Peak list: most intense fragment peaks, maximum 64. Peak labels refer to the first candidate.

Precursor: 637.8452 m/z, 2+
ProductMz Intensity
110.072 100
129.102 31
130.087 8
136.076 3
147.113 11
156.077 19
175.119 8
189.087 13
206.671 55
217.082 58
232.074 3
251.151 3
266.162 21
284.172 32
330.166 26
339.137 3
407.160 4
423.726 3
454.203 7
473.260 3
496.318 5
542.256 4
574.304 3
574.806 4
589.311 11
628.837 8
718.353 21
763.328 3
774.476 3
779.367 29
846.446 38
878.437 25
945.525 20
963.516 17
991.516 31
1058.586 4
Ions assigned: y1 175.119 | y4 589.311 | y5 718.353 | y6 846.446 | y6^2 423.726 | y7 945.525 | y7^2 473.260 | y8 1058.586 | b2 217.082 | b3 330.166 | a2 189.087 | parent-18^2 628.837
Putative peptide: SELVKEEWVR, high
Mods: none | Calculated monoisotopic mass: 1273.6667 Da | Error: +7.2 ppm | Matched intensity: 33% | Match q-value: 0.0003 | Protein: TIGR01210 family radical SAM protein (PFDSM3638_10245, A0A5C0XUQ4) | Protein positions: 114-123 | Species: Pyrococcus furiosus | Neutral mass: 1273.676 Da

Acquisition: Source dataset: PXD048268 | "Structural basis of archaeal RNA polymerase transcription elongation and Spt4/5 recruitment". The sample derives from Pyrococcus furiosus. Structure-function study of archaeal RNA polymerase and Spt4/5 in Pyrococcus furiosus. Affinity purification-mass spectrometry compared His-tagged RNA polymerase (rpoD-tagged strain) pulldowns with a His-tag-only control strain to identify interacting proteins, four replicates each. Digested with trypsin. The peptides were measured on Q Exactive HF.